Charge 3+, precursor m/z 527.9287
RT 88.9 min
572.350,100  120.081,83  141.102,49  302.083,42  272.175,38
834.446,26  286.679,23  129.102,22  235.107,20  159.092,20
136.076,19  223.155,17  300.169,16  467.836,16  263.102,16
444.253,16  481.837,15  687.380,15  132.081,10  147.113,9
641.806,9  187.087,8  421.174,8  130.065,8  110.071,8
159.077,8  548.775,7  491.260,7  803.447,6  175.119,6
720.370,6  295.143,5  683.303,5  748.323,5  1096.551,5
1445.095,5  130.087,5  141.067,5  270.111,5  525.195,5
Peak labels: 120.08 [Imm-F], 129.10 [y1-H2O], 130.09 [y1-NH3], 147.11 [y1], 159.09 [Imm-W], 235.11 [internal-N[Deamidated]F-CO], 263.10 [internal-N[Deamidated]F], 272.18 [a2], 286.68 [y5^2], 295.14 [internal-FF], 300.17 [b2], 491.26 [y8^2], 525.20 [internal-N[Deamidated]FFD], 548.78 [y9^2], 572.35 [y5], 641.81 [y11^2], 687.38 [y6], 748.32 [b6], 834.45 [y7]
Possible sequences:
1) LWGEN[Deamidated]FFDPATRK: near certain
Modified residues: deamidation on N5; Calculated mass: 1580.7623 Da; Precursor error: +1.2 ppm; Bond coverage: 7 of 12; Order not fixed by the main ion series: L1-W2, G3-E4, P9-R12

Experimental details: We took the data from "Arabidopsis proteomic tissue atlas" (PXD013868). Sample organism: Arabidopsis thaliana. The sample: strain: Columbia-0; genotype: wild type. Cleaved with trypsin. Measured on Q Exactive HF (HCD).